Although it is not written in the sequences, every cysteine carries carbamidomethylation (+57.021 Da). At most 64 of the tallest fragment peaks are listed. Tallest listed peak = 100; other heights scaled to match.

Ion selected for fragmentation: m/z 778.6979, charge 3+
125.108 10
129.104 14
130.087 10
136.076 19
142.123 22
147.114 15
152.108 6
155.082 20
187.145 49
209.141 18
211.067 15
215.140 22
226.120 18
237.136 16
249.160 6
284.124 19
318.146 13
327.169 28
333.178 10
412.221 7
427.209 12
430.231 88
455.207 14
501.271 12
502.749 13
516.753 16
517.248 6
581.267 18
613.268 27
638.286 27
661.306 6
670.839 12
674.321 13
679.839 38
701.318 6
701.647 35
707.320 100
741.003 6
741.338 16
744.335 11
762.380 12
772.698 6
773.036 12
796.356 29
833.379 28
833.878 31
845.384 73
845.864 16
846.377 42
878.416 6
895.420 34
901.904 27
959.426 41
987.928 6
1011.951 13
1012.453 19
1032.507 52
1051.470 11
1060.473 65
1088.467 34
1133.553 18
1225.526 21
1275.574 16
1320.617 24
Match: LTPGYHGFHVHENPSCAPGEK (confidence 0.99)
Modifications: only the fixed ones | Chemical formula: C103H148N30O31S | Mass error: +3.0 ppm | Bonds covered: 14 of 20 | Source protein: Superoxide dismutase [Cu-Zn] (sodC, P15453) | Residues the ladder does not order: G4-Y5, G7-V10, P14-S15, G19-E20
Assignments:
129.10 → y1-H2O+
130.09 → y1-NH3+
136.08 → Imm-Y
147.11 → y1+
155.08 → PG internal
187.15 → a2+
209.14 → HV-CO internal
215.14 → b2+
226.12 → APG internal
237.14 → HV internal
284.12 → PGE internal
318.15 → PGY internal
333.18 → y3+
412.22 → y4-H2O+
430.23 → y4+
455.21 → PGYH internal
501.27 → y5+
613.27 → y11++
661.31 → y6+
707.32 → y19+++
741.00 → y20+++
772.70 → precursor-H2O+++
773.04 → precursor-H2O+++ isotope
796.36 → y14-NH3++
833.38 → y15++
833.88 → y15++ isotope
845.38 → y8+
901.90 → y16++
959.43 → y9+
1011.95 → y18++
1012.45 → y18++ isotope
1051.47 → y19-H2O++
1060.47 → y19++
1088.47 → y10+
1225.53 → y11+

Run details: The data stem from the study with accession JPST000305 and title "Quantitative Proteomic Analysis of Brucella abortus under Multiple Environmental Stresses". The sample was prepared from Brucella abortus. Recorded for this sample: strain: 104-M; material: cells. The peptides result from digestion with trypsin. The data come from Q Exactive.